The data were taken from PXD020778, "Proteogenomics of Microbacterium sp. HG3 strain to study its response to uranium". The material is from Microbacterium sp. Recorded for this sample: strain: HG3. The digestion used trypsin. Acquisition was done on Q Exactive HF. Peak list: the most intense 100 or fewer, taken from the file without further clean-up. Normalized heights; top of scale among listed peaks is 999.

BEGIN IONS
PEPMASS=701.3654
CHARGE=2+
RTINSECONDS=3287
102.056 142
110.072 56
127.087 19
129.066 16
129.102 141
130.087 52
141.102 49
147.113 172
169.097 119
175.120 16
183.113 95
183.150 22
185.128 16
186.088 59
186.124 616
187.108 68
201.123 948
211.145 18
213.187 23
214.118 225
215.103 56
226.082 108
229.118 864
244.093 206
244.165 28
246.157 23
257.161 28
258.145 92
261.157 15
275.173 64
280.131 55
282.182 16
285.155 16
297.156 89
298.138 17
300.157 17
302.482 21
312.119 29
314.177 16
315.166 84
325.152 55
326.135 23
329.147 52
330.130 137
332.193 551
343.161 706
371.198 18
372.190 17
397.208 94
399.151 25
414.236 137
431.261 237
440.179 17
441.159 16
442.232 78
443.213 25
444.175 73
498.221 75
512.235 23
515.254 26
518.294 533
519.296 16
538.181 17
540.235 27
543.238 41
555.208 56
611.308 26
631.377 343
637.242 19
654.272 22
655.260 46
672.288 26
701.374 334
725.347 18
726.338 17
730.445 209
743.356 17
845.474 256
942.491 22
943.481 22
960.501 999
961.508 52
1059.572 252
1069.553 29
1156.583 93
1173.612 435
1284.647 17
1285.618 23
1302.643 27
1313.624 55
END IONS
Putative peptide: VENVDDVLSVGQK - 99%
Chemical formula: C59H100N16O23
Error: +1.1 ppm
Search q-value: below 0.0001
Protein: Polyribonucleotide nucleotidyltransferase (pnp, A0AAJ5SH08)
Position in protein: 709-721
Measured neutral mass: 1400.716 Da
Fragment assignments:
| m/z | ion |
|---|---|
| 102.056 | Imm-E |
| 129.102 | y1-H2O+ |
| 130.087 | y1-NH3+ |
| 147.113 | y1+ |
| 169.097 | int. SV-H2O |
| 186.088 | int. GQ |
| 186.124 | int. NV-CO |
| 187.108 | int. SV |
| 201.123 | a2+ |
| 214.118 | int. NV |
| 215.103 | int. VD |
| 226.082 | int. EN-H2O |
| 229.118 | b2+ |
| 244.093 | int. EN |
| 257.161 | y2-H2O+ |
| 258.145 | y2-NH3+ |
| 275.173 | y2+ |
| 285.155 | int. VGQ |
| 315.166 | a3+ |
| 325.152 | b3-H2O+ |
| 326.135 | b3-NH3+ |
| 329.147 | int. NVD |
| 330.130 | int. VDD |
| 332.193 | y3+ |
| 343.161 | b3+ |
| 372.190 | int. SVGQ |
| 414.236 | y4-NH3+ |
| 431.261 | y4+ |
| 442.232 | b4+ |
| 443.213 | int. DDVL |
| 444.175 | int. NVDD |
| 518.294 | y5+ |
| 519.296 | y5+ M+1 |
| 540.235 | b5-NH3+ |
| 631.377 | y6+ |
| 654.272 | b6-H2O+ |
| 655.260 | b6-NH3+ |
| 672.288 | b6+ |
| 730.445 | y7+ |
| 845.474 | y8+ |
| 942.491 | y9-H2O+ |
| 943.481 | y9-NH3+ |
| 960.501 | y9+ |
| 961.508 | y9+ M+1 |
| 1059.572 | y10+ |
| 1156.583 | y11-NH3+ |
| 1173.612 | y11+ |
| 1284.647 | y12-H2O+ |
| 1285.618 | y12-NH3+ |
| 1302.643 | y12+ |